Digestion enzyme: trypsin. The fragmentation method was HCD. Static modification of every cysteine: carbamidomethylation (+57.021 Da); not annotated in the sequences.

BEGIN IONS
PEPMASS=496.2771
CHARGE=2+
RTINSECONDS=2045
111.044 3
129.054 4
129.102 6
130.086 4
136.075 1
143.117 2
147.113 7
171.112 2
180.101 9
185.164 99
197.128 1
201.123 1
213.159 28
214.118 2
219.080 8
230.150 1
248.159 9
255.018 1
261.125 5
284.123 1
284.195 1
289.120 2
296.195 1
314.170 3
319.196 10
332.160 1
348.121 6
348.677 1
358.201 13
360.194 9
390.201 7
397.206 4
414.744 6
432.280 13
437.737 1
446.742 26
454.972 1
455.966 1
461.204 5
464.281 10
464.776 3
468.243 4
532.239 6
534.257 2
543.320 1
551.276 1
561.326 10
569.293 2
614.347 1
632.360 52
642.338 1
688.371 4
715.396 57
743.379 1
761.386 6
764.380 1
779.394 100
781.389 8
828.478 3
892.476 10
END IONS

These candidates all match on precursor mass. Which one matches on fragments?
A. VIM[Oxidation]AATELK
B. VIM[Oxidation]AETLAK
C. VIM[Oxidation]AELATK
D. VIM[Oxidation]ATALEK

Pick C, VIM[Oxidation]AELATK. Ion matches (b and y): 9 for A, 10 for B, 12 for C and 9 for D.

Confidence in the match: 99%
Annotated peaks: 147.113 is y1 | 248.159 is y2 | 319.196 is y3 | 432.280 is y4 | 561.326 is y5 | 632.360 is y6 | 779.394 is y7 | 390.201 is y7++ | 892.476 is y8 | 446.742 is y8++ | 213.159 is b2 | 360.194 is b3 | 129.102 is y1-H2O | 130.086 is y1-NH3 | 230.150 is y2-H2O | 614.347 is y6-H2O | 715.396 is y7-CH4SO | 761.386 is y7-H2O | 358.201 is y7-CH4SO++ | 828.478 is y8-CH4SO | 414.744 is y8-CH4SO++ | 437.737 is y8-H2O++ | 296.195 is b3-CH4SO | 185.164 is a2 | 464.281 is precursor-CH4SO++ | 219.080 is internal M[Oxidation]A | 261.125 is internal IM[Oxidation] | 314.170 is internal AEL | 348.121 is internal M[Oxidation]AE | 461.204 is internal IM[Oxidation]AE